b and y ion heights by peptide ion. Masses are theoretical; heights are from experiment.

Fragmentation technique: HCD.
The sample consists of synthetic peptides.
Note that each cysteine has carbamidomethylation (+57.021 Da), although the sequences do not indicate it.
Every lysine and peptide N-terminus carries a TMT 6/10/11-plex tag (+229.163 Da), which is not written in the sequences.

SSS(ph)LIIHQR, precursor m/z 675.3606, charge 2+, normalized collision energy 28
    175.119,79 y1
    303.178,37 y2
    317.202,17 b1
    404.234,12 b2
    440.236,86 y3
    553.320,100 y4
    571.233,7 b3
    588.305,7 b8²⁺
    779.489,55 y6
    797.401,57 b5
    910.485,30 b6
    1047.544,11 b7
    1175.602,12 b8

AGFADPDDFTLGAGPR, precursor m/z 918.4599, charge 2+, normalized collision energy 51
    175.119,52 y1
    272.172,23 y2
    301.207,96 b1
    329.193,17 y3
    358.229,100 b2
    400.230,11 y4
    457.252,15 y5
    505.297,61 b3
    570.336,11 y6
    576.334,25 b4
    691.361,80 b5
    818.452,12 y8
    903.441,5 b7
    933.479,5 y9
    1018.468,9 b8
    1145.559,2 y11

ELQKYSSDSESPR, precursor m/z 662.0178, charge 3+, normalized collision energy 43
    175.119,43 y1
    272.172,27 y2
    359.204,100 y3
    472.297,29 b2
    479.310,26 b4²⁺
    488.246,5 y4
    560.842,12 b5²⁺
    575.278,86 y5
    600.355,25 b3
    604.358,12 b6²⁺
    647.874,5 b7²⁺
    690.305,5 y6
    692.849,4 y10²⁺
    705.387,51 b8²⁺
    748.904,12 b9²⁺
    756.878,4 y11²⁺
    777.337,7 y7
    813.420,18 y12²⁺
    856.941,4 b11²⁺
    864.369,15 y8
    905.467,6 b12²⁺
    1027.433,13 y9

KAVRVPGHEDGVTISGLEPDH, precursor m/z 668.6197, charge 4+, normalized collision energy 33
    156.077,100 y1
    271.104,6 y2
    294.218,4 b1²⁺
    368.156,61 y3
    389.597,2 b7³⁺
    435.284,6 b8³⁺
    457.321,1 b4²⁺
    478.298,14 b9³⁺
    497.199,4 y4
    516.640,38 b10³⁺
    535.647,56 b11³⁺
    568.670,34 b12³⁺
    583.892,2 b7²⁺
    587.428,4 b1
    602.353,32 b13³⁺
    610.283,2 y5
    640.047,5 b14³⁺
    652.422,6 b8²⁺
    667.305,10 y6
    688.065,7 b16³⁺
    716.943,4 b9²⁺
    754.337,21 y7
    774.457,10 b10²⁺
    802.967,11 b11²⁺
    839.467,7 b20³⁺
    852.501,12 b12²⁺
    867.421,8 y8
    903.025,7 b13²⁺
    968.468,8 y9
    1031.594,6 b16²⁺

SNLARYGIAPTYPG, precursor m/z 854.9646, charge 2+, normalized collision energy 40
    173.092,100 y2
    317.202,9 b1
    336.155,11 y3
    431.245,14 b2
    496.280,14 b7²⁺
    534.256,2 y5
    544.329,17 b3
    552.822,14 b8²⁺
    588.340,20 b9²⁺
    615.366,16 b4
    636.867,12 b10²⁺
    687.391,14 b11²⁺
    768.922,2 b12²⁺
    771.467,6 b5
    991.552,6 b7
    1104.636,7 b8
    1175.673,9 b9
    1373.774,4 b11
    1392.727,2 y13

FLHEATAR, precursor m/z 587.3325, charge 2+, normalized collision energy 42
    175.119,93 y1
    246.156,11 y2
    342.675,11 y6²⁺
    347.204,15 y3
    377.239,92 b1
    378.716,71 b4²⁺
    414.234,33 b5²⁺
    418.241,72 y4
    490.323,100 b2
    547.283,25 y5
    627.382,49 b3
    684.342,41 y6
    756.424,36 b4
    797.426,39 y7
    827.461,21 b5
    928.509,6 b6

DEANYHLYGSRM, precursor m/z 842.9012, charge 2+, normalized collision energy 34
    306.159,7 y2
    345.197,88 b1
    450.213,19 y4
    474.240,52 b2
    480.225,80 b6²⁺
    536.767,33 b7²⁺
    545.277,25 b3
    613.276,31 y5
    618.298,10 b8²⁺
    659.320,85 b4
    726.360,24 y6
    768.376,22 b11²⁺
    822.383,100 b5
    863.419,24 y7
    959.442,40 b6
    1026.483,11 y8
    1072.526,8 b7
    1140.526,10 y9
    1211.563,23 y10
    1340.605,34 y11

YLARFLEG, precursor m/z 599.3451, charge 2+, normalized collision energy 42
    205.082,8 y2
    318.166,6 y3
    367.232,63 b4²⁺
    393.234,72 b1
    440.766,11 b5²⁺
    497.308,8 b6²⁺
    506.318,100 b2
    561.829,14 b7²⁺
    577.355,57 b3
    621.336,11 y5
    692.373,17 y6
    805.457,31 y7